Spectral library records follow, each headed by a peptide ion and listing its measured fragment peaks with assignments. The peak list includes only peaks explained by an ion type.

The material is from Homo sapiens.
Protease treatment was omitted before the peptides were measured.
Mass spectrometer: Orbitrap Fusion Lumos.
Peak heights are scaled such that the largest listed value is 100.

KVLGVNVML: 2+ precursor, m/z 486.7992
104.053 Th / 21 "imm(M)"
132.102 Th / 17 "y1+"
186.124 Th / 2 "int. VN-CO"
214.120 Th / 3 "int. VN"
231.117 Th / 1 "int. VM"
263.143 Th / 20 "y2+"
271.141 Th / 2 "int. GVN"
313.188 Th / 1 "int. VNV"
341.256 Th / 4 "b3+"
345.160 Th / 2 "int. NVM"
370.210 Th / 4 "int. GVNV"
384.226 Th / 3 "int. LGVN"
398.278 Th / 3 "b4+"
469.351 Th / 3 "a5+"
497.347 Th / 12 "b5+"
594.364 Th / 9 "b6-NH3+"
611.390 Th / 59 "b6+"
682.464 Th / 19 "a7+"
692.448 Th / 2 "b7-H2O+"
693.433 Th / 10 "b7-NH3+"
710.459 Th / 100 "b7+"
813.505 Th / 5 "a8+"
824.474 Th / 3 "b8-NH3+"
841.500 Th / 25 "b8+"
Probability: 99%

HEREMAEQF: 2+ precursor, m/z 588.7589
101.071 Th / 3 "imm(Q)"
102.055 Th / 1 "imm(E)"
110.072 Th / 7 "imm(H)"
120.081 Th / 6 "imm(F)"
166.087 Th / 6 "y1+"
201.088 Th / 1 "int. AE"
239.115 Th / 1 "a2+"
240.099 Th / 2 "int. EQ-H2O"
258.109 Th / 2 "int. EQ"
267.110 Th / 4 "b2+"
276.135 Th / 8 "y2-H2O+"
277.119 Th / 10 "y2-NH3+"
294.146 Th / 4 "y2+"
406.162 Th / 2 "y3-NH3+"
423.211 Th / 1 "b3+"
552.254 Th / 3 "b4+"
579.755 Th / 3 "precursor-H2O++"
655.301 Th / 4 "a5+"
666.270 Th / 1 "b5-NH3+"
683.295 Th / 12 "b5+"
726.338 Th / 9 "a6+"
737.306 Th / 2 "b6-NH3+"
754.333 Th / 27 "b6+"
855.381 Th / 16 "a7+"
865.365 Th / 2 "b7-H2O+"
866.350 Th / 1 "b7-NH3+"
883.376 Th / 100 "b7+"
893.384 Th / 2 "y7-NH3+"
910.412 Th / 8 "y7+"
983.439 Th / 23 "a8+"
993.423 Th / 5 "b8-H2O+"
994.406 Th / 2 "b8-NH3+"
1011.434 Th / 98 "b8+"
1021.441 Th / 1 "y8-H2O+"
1022.430 Th / 4 "y8-NH3+"
1039.454 Th / 13 "y8+"
1176.514 Th / 94 "precursor+"
Probability: 99%

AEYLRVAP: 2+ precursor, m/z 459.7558
102.055 Th / 4 "imm(E)"
116.071 Th / 21 "y1+"
136.076 Th / 17 "imm(Y)"
173.093 Th / 26 "a2+"
187.108 Th / 4 "y2+"
201.088 Th / 18 "b2+"
265.119 Th / 8 "int. EY-CO"
293.114 Th / 2 "int. EY"
317.172 Th / 3 "b5++"
366.707 Th / 1 "b6++"
425.252 Th / 2 "y4-NH3+"
433.257 Th / 3 "int. YLR"
442.279 Th / 6 "y4+"
532.326 Th / 2 "int. YLRV"
555.363 Th / 21 "y5+"
633.337 Th / 13 "b5+"
704.411 Th / 10 "a6+"
714.396 Th / 3 "b6-H2O+"
718.427 Th / 100 "y6+"
732.406 Th / 13 "b6+"
775.448 Th / 16 "a7+"
803.444 Th / 29 "b7+"
829.459 Th / 6 "y7-H2O+"
847.470 Th / 7 "y7+"
Probability: 99%

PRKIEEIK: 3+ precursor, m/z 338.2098
129.103 Th / 93 "y1-H2O+"
130.087 Th / 53 "y1-NH3+"
147.113 Th / 58 "y1+"
191.632 Th / 10 "b3++"
248.174 Th / 15 "b4++"
254.162 Th / 39 "b2+"
260.198 Th / 40 "y2+"
371.230 Th / 17 "y3-H2O+"
382.257 Th / 60 "b3+"
467.347 Th / 78 "a4+"
477.331 Th / 28 "b4-H2O+"
495.342 Th / 10 "b4+"
500.273 Th / 24 "y4-H2O+"
518.284 Th / 27 "y4+"
606.374 Th / 12 "b5-H2O+"
624.385 Th / 40 "b5+"
725.433 Th / 63 "a6+"
735.421 Th / 33 "b6-H2O+"
753.429 Th / 100 "b6+"
1012.617 Th / 67 "precursor+"
Probability: 99%

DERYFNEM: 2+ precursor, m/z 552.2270
102.055 Th / 9 "imm(E)"
104.053 Th / 8 "imm(M)"
120.081 Th / 13 "imm(F)"
136.076 Th / 7 "imm(Y)"
150.059 Th / 33 "y1+"
216.099 Th / 3 "int. NE-CO"
217.083 Th / 6 "a2+"
226.083 Th / 3 "int. NE-H2O"
244.093 Th / 7 "int. NE"
245.078 Th / 5 "b2+"
261.091 Th / 22 "y2-H2O+"
262.119 Th / 2 "int. FN"
279.102 Th / 3 "y2+"
401.179 Th / 15 "b3+"
469.190 Th / 2 "b7-NH3++"
536.248 Th / 7 "a4+"
564.243 Th / 16 "b4+"
581.286 Th / 2 "int. RYFN"
596.285 Th / 3 "int. ERYF"
683.317 Th / 29 "a5+"
693.302 Th / 4 "b5-H2O+"
711.312 Th / 42 "b5+"
797.361 Th / 13 "a6+"
808.330 Th / 12 "b6-NH3+"
825.356 Th / 98 "b6+"
842.354 Th / 6 "y6-NH3+"
859.380 Th / 10 "y6+"
926.404 Th / 39 "a7+"
936.388 Th / 2 "b7-H2O+"
937.373 Th / 14 "b7-NH3+"
954.398 Th / 100 "b7+"
Probability: 99%